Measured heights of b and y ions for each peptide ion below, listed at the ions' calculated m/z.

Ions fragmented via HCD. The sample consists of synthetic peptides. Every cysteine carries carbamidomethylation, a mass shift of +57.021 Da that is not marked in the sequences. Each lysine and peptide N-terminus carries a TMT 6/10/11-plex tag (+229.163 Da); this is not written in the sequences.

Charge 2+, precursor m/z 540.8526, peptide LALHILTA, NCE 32
[191.103,5] (y2)
[304.187,2] (y3)
[332.721,100] (b4 2+)
[389.263,46] (b5 2+)
[414.291,2] (b2)
[445.805,15] (b6 2+)
[496.329,5] (b7 2+)
[527.375,21] (b3)
[664.434,25] (b4)
[777.518,5] (b5)

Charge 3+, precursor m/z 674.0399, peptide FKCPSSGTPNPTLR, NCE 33
[175.119,51] (y1)
[367.752,5] (b2 2+)
[377.239,11] (b1)
[447.767,52] (b3 2+)
[486.303,14] (y4)
[539.810,24] (b5 2+)
[583.326,36] (b6 2+)
[611.836,21] (b7 2+)
[662.360,100] (b8 2+)
[697.399,44] (y6)
[767.908,91] (b10 2+)
[822.440,33] (y13 2+)
[855.468,21] (y8)
[866.958,23] (b12 2+)
[923.500,24] (b13 2+)
[942.500,24] (y9)
[1029.532,5] (y10)
[1126.585,39] (y11)
[1286.616,6] (y12)
[1323.713,6] (b8)

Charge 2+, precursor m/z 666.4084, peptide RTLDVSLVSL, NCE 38
[132.102,15] (y1)
[219.134,49] (y2)
[318.202,2] (y3)
[386.271,3] (b1)
[407.753,9] (b5 2+)
[451.269,86] (b6 2+)
[507.811,100] (b7 2+)
[557.345,38] (b8 2+)
[600.403,2] (b3)
[600.861,13] (b9 2+)
[715.430,17] (b4)
[814.498,4] (b5)
[901.530,21] (b6)
[1014.615,24] (b7)
[1113.683,6] (b8)